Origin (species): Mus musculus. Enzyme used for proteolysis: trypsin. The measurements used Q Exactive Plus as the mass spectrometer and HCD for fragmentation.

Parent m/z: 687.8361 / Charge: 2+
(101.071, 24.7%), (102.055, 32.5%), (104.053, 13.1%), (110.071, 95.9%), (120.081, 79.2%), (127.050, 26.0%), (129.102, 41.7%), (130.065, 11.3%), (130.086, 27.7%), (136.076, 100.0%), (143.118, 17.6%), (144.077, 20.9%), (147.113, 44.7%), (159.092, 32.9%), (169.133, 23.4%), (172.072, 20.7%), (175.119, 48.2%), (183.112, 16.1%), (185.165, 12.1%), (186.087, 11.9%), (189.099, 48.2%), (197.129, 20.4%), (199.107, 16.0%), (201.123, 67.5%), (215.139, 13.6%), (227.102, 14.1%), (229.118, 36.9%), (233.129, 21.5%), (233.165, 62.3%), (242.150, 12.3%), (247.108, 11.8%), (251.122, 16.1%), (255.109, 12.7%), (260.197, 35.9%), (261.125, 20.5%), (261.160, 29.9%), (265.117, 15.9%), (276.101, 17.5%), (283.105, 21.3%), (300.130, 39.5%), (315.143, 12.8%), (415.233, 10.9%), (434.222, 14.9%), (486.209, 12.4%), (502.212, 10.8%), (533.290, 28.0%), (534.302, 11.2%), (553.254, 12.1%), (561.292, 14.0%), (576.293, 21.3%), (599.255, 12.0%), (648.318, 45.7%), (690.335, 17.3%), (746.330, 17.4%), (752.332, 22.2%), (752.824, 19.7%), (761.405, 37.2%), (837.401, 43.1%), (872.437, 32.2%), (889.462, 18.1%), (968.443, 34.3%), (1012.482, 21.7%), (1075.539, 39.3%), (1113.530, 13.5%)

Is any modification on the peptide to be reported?
Yes. The peptide carries the following: carbamidomethylation on the N-terminus.

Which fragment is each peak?
| m/z | ion |
|---|---|
| 101.071 | imm Q |
| 129.102 | y1-H2O |
| 130.086 | y1-NH3 |
| 144.077 | a1 |
| 147.113 | y1 |
| 159.092 | imm W |
| 172.072 | b1 |
| 260.197 | y2 |
| 283.105 | b2-NH3 |
| 300.130 | b2 |
| 486.209 | b3 |
| 561.292 | y5 |
| 648.318 | y6 |
| 761.405 | y7 |
| 872.437 | y8-NH3 |
| 889.462 | y8 |
| 1075.539 | y9 |

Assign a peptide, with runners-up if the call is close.
#1 [Carbamidomethyl]-NQWQLSADDLK | 0.90

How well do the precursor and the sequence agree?
Since the calculated m/z is 687.8360, the error works out to +0.1 ppm.